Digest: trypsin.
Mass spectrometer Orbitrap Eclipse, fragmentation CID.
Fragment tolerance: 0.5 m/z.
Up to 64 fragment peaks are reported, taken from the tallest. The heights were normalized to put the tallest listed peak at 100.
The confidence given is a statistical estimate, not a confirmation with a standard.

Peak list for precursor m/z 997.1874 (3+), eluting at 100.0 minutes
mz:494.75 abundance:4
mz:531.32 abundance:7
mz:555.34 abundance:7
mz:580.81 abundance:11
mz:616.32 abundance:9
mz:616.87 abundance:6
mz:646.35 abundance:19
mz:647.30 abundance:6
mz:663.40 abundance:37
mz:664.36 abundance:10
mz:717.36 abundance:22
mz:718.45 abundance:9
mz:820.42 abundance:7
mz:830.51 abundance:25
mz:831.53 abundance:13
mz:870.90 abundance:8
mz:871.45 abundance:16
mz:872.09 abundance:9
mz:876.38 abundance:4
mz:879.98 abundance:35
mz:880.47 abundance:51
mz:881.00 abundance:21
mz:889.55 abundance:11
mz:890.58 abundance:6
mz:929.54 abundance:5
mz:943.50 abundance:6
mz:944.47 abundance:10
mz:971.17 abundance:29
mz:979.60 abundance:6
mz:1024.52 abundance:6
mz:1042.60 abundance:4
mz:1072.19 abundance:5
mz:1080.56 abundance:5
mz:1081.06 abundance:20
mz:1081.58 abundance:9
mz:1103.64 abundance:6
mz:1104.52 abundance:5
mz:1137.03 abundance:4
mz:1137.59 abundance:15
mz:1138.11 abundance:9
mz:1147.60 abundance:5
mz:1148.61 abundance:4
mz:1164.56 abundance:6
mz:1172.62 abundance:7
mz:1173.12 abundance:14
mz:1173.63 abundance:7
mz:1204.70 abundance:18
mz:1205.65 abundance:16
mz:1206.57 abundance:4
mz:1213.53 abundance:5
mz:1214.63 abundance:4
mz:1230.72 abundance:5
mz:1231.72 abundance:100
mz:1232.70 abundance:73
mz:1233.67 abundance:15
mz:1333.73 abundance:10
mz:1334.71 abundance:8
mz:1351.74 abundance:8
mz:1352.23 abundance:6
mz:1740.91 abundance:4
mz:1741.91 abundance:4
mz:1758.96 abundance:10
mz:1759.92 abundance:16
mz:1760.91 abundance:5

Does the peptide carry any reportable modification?
Yes, this peptide carries a TMTpro tag on the N-terminus.

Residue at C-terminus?
Arginine, symbol R.

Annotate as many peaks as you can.
b10 at 1231.72; b10 isotope at 1232.70; b4 at 663.40; y17^2+ at 879.98; y7 at 830.51; y6 at 717.36; b20^2+ at 1081.06; y5 at 646.35; y11 at 1204.70; y11 isotope at 1205.65; b21^2+ at 1137.59; b6 at 889.55; y12 at 1333.73; y17 at 1758.96; b4 isotope at 664.36; y19^2+ at 944.47; y6 isotope at 718.45; y12 isotope at 1334.71; y17-18^2+ at 870.90; y4 at 531.32; b22^2+ at 1172.62; y5 isotope at 647.30; b8 at 1103.64; y8 at 943.50; b6 isotope at 890.58; b8 isotope at 1104.52; y10 at 1147.60; y17-18 at 1740.91

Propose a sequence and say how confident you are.
(tmtpro)-TSGLPEVDGAPGGTLEGFGILADELNR
Confidence: 0.99

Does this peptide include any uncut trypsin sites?
No site was missed.

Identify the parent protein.
DUF676 domain-containing protein (KY5_3666, A0A291QB45), residues 311 to 337.

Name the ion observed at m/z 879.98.
The peak at m/z 879.98 comes from y17^2+, that is, the last 17 residues (PGGTLEGFGILADELNR), charge 2+.

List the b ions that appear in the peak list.
b4, b6, b8, b10, b20, b21 and b22.